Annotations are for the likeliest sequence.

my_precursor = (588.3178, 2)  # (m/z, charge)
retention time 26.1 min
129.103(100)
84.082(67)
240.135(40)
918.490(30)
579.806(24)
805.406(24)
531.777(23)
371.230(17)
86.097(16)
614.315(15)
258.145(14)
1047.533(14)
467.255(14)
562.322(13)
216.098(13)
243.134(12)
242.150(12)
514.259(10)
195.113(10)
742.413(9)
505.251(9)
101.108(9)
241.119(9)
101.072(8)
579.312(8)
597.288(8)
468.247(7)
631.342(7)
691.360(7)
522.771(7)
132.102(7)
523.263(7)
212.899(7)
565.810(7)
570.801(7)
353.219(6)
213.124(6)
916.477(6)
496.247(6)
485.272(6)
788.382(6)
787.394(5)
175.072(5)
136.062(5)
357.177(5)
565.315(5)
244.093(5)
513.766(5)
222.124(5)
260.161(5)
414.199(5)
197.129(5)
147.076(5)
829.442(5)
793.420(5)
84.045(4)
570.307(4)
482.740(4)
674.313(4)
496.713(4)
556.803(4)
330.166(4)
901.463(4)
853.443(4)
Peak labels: imm. K-NH3 84.082 | b2-H2O 240.135 | y8 918.490 | parent-NH3 2+ 579.806 | y7 805.406 | b3 371.230 | imm. L/I 86.097 | b5 614.315 | b2 258.145 | y9 1047.533 | y5 562.322 | int SQ 216.098 | y2-NH3 243.134 | y2-H2O 242.150 | b9-NH3 2+ 514.259 | b6 742.413 | a1 101.108 | b2-NH3 241.119 | imm. Q 101.072 | parent-H2O 2+ 579.312 | b5-NH3 597.288 | b4-NH3 468.247 | y6 691.360 | b9 2+ 522.771 | y1 132.102 | b3-H2O 353.219 | b8 916.477 | b4 485.272 | y7-NH3 788.382 | y7-H2O 787.394 | int SS 175.072 | int EIN 357.177 | int NE 244.093 | b9-H2O 2+ 513.766 | y2 260.161 | int SS-CO 147.076 | b7 829.442 | imm. E-H2O 84.045 | y3-NH3 330.166 | y8-NH3 901.463
Top candidate: KEINEKSSQL
Confidence in the match: very high, 99%
Modified residues: none
Matched intensity: 65%
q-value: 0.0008
Species: Homo sapiens
Neutral mass: 1174.621 Da

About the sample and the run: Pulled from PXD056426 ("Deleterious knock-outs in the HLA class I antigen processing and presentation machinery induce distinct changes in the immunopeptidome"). Sample species: Homo sapiens. Recorded for this sample: strain: HAP1; material: cultured cells; extract: HLA class I immunopeptides (W6/32 immunoprecipitation). These are peptides measured without any protease digest. MS2 spectra: HCD, acquired on Q Exactive HF.